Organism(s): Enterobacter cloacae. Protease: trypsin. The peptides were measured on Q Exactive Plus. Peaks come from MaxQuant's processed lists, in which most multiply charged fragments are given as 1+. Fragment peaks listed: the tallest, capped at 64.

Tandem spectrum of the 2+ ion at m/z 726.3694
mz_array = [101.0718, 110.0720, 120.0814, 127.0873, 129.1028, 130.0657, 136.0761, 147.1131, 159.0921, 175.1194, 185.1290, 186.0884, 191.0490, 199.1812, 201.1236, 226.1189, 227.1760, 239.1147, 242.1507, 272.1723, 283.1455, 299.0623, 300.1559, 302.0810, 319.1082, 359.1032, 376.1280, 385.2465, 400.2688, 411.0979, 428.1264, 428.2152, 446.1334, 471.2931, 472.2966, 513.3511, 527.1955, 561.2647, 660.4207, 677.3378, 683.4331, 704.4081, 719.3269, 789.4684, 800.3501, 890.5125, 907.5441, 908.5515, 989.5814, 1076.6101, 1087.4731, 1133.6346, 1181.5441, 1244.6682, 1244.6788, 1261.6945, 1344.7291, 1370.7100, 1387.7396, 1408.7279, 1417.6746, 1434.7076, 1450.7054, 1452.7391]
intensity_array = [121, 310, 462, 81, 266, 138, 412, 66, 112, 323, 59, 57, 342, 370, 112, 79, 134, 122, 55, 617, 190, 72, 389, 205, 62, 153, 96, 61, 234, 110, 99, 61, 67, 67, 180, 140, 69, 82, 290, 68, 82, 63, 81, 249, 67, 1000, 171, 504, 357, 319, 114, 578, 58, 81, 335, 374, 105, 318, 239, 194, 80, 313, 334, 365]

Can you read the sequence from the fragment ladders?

The precursor appears at m/z 726.3694 with charge 2+; its neutral mass is 1450.724 Da.

Reading the y ions from the C-terminus, with water plus a proton (19.018) as the start:
y1 175.1194: +156.1016 = R
y2 272.1723: +97.0529 = P
y3 400.2688: +128.0965 = K
y4 513.3511: +113.0823 = L/I
y5 660.4207: +147.0696 = F
y6 789.4684: +129.0477 = E
y7 890.5125: +101.0441 = T
y8 989.5814: +99.0689 = V
y9 1076.6101: +87.0287 = S
y10 1133.6346: +57.0245 = G
y11 1261.6945: +128.0599 = Q
The whole peptide (MH+) lies 190.04 above the last y ion, matching M(+15.99) with the terminal +43.01

The b ladder begins at 1.007 (a proton) and is read from the N-terminus:
b1 191.0490: +190.0417 = M(+15.99) with the terminal +43.01
b2 319.1082: +128.0592 = Q
b3 376.1280: +57.0198 = G

It matches (carb)-M(ox)QGSVTEFLKPR, which is 1450.724 Da by calculation. Caveat: nothing in these steps tells L from I.

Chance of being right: 90%
Ion assignments:
ion	m/z
y7	890.5125
y2	272.1723
y10	1133.6346
Imm-F	120.0814
y11	1261.6945
y8	989.5814
b1	191.0490
y1	175.1194
y9	1076.6101
y5	660.4207
y6	789.4684
y3	400.2688
b2-NH3	302.0810
b3-NH3	359.1032
y4	513.3511
Imm-Q	101.0718
internal VT	201.1236
b3	376.1280
y11-NH3	1244.6682
b4-NH3	446.1334
b2	319.1082
internal QG	186.0884